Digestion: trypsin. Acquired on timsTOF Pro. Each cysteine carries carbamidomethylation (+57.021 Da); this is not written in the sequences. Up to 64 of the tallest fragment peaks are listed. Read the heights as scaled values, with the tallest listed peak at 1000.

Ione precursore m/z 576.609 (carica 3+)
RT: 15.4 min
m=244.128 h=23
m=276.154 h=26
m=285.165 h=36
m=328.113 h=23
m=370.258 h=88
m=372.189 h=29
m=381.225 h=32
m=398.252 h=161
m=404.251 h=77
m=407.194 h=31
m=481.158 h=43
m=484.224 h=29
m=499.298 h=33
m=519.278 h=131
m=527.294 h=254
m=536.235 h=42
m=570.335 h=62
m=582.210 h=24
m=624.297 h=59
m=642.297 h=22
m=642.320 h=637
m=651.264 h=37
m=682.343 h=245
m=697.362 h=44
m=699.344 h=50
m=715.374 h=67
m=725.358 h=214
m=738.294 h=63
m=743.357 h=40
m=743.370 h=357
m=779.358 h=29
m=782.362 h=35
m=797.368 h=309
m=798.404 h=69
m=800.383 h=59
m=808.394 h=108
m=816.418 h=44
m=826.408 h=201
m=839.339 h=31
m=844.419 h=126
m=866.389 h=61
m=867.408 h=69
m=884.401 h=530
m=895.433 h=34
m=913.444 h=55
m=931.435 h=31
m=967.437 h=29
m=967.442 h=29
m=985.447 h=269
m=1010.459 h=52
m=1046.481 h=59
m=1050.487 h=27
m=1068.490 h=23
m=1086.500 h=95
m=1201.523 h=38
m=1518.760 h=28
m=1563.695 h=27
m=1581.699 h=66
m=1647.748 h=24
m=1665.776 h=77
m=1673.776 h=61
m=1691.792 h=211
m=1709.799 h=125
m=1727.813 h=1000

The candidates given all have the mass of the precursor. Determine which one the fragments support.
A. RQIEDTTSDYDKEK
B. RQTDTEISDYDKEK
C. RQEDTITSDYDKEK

Answer: A (RQIEDTTSDYDKEK). Ion types: b and y; matched: 18 for A, 11 for B and 14 for C.

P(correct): 0.99
Fragment matches: p 1727.81, b5 642.32, y7 884.40, b6 743.37, y6 797.37, y8 985.45, b4 527.29, y5 682.34, b6-H2O 725.36, b7-H2O 826.41, b3 398.25, y4 519.28, b7 844.42, y9 1086.50, a3 370.26, y3 404.25, a6 715.37, b13 1581.70, y7-H2O 866.39, b9 1046.48, b8-H2O 913.44, a7 816.42, int(SDYD) 481.16, int(YDKE) 536.24, y10 1201.52, b2 285.17, a4 499.30, b3-NH3 381.23, int(YDK) 407.19, y8-H2O 967.44, b6^2 372.19, y6-H2O 779.36, y8-H2O^2 484.22, b13-H2O 1563.70, y2 276.15, y9-H2O 1068.49, int(DK) 244.13